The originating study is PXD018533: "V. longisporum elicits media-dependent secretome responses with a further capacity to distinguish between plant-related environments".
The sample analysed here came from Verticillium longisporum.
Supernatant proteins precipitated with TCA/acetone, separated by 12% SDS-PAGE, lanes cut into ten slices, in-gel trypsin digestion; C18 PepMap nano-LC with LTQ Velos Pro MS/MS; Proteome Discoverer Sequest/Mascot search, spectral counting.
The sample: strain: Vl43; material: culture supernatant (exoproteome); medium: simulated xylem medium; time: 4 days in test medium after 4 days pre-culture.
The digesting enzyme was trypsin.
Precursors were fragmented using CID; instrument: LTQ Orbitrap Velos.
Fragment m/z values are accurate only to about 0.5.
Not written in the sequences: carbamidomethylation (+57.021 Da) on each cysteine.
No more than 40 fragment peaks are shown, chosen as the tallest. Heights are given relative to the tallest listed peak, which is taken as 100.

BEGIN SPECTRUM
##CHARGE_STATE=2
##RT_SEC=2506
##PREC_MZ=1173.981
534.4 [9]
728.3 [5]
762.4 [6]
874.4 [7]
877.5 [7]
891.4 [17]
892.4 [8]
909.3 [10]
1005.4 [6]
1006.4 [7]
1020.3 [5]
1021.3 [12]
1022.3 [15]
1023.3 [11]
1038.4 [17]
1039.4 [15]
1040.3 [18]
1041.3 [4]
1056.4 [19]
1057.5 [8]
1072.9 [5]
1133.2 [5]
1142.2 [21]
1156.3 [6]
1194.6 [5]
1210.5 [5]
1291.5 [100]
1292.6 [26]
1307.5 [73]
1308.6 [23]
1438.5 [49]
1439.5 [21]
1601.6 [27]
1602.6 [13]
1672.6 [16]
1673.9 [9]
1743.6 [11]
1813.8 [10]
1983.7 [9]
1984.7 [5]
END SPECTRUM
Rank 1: SDGTNEAAYMPGM[+15.9949]EDLDGIGCK - moderate, 70% / SDGTNEAAYM[+15.9949]PGMEDLDGIGCK - very weak, 25%
The site of the modification is ambiguous.
Peak identities, assuming the first:
y5 534.4
b8-H2O 728.3
y7 762.4
y8 877.5
b9-H2O 891.4
b9-H2O 13C 892.4
b9 909.3
y9 1006.4
b10-H2O 1022.3
b10 1040.3
b10 13C 1041.3
y20(2+) 1072.9
b12 1194.6
y11 1210.5
y12 1307.5
y12 13C 1308.6
y13 1438.5
y13 13C 1439.5
y14 1601.6
y14 13C 1602.6
y15 1672.6
y16 1743.6
b17 1813.8
b19 1983.7
b19 13C 1984.7